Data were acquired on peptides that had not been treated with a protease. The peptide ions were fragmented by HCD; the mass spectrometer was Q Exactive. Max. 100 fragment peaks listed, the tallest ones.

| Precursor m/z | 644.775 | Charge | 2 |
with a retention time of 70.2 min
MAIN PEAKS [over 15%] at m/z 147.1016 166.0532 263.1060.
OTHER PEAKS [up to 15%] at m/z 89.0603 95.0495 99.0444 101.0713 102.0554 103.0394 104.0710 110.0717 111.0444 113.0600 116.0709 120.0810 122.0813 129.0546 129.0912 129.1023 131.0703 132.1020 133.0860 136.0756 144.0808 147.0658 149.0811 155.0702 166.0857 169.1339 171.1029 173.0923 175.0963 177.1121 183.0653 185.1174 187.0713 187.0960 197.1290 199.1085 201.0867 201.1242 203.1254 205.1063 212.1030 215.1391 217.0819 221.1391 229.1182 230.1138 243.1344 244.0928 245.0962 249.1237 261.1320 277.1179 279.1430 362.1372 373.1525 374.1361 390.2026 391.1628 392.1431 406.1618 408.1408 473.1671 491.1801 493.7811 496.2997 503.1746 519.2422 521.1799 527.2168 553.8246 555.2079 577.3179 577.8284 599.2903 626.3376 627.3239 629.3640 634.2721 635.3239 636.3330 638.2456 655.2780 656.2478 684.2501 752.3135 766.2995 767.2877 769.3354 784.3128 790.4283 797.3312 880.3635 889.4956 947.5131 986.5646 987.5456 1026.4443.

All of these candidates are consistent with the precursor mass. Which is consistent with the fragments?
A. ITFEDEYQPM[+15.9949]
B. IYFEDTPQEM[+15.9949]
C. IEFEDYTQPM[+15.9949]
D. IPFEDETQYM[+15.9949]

C.

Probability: 99%
Marked peaks: Imm-Q 101.0713 | Imm-E 102.0554 | Imm-F 120.0810 | Imm-Y 136.0756 | y(1)+ 166.0532 | y(2)-CH4SO+ 199.1085 | int. TQ-H2O 212.1030 | a(2)+ 215.1391 | int. TQ 230.1138 | b(2)+ 243.1344 | y(2)-H2O+ 245.0962 | int. EF-CO 249.1237 | y(2)+ 263.1060 | int. EF 277.1179 | y(3)-H2O+ 373.1525 | y(3)-NH3+ 374.1361 | b(3)+ 390.2026 | y(3)+ 391.1628 | int. FED 392.1431 | int. EFE 406.1618 | int. EDY 408.1408 | b(4)+ 519.2422 | int. FEDY 555.2079 | b(5)+ 634.2721 | y(5)-NH3+ 638.2456 | y(5)+ 655.2780 | a(6)+ 769.3354 | b(6)+ 797.3312 | b(7)-H2O+ 880.3635 | b(8)+ 1026.4443